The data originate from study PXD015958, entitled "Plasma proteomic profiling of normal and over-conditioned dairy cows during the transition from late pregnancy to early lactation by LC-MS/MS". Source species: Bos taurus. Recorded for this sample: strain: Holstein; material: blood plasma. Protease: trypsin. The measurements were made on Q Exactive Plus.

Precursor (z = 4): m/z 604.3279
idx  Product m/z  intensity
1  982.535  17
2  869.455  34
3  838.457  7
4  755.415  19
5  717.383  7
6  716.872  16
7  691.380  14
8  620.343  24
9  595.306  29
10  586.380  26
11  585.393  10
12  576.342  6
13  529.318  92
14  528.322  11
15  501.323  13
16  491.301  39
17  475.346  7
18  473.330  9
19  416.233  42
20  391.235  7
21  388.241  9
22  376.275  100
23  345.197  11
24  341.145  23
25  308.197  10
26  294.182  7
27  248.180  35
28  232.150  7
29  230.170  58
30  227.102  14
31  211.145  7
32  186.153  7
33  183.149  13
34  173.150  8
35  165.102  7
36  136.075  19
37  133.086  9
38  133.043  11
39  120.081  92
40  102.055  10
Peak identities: 376.28 y1 +K(tmt), 491.30 y2 +D, 620.34 y3 +E, 691.38 y4 +A, 838.46 y5 +F, 716.87 y11++, 345.20 b1 +(tmt)-D, 416.23 b2 +A, 529.32 b3 +I, 755.42 b5 +PE, 869.46 b6 +N, 982.54 b7 +L, 388.24 a2, 501.32 a3, 183.15 int IP-CO, 211.15 int IP, 227.10 int PE, 308.20 int LPP, 341.15 int PEN, 595.31 int PPLTAD, 102.06 Imm-E, 120.08 Imm-F, 230.17 tag ion
Candidate peptides:
- (tmt)-DAIPENLPPLTADFAEDK(tmt) (0.99)
Mods: a TMT 6/10/11-plex tag on the N-terminus and a TMT 6/10/11-plex tag on K18 | Calculated monoisotopic mass: 2413.2783 Da | Error: +1.8 ppm | Matched intensity: 78% | Bond coverage: 11 of 17 | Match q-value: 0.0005 | From protein: Albumin (ALB, P02769) | Species: Bos taurus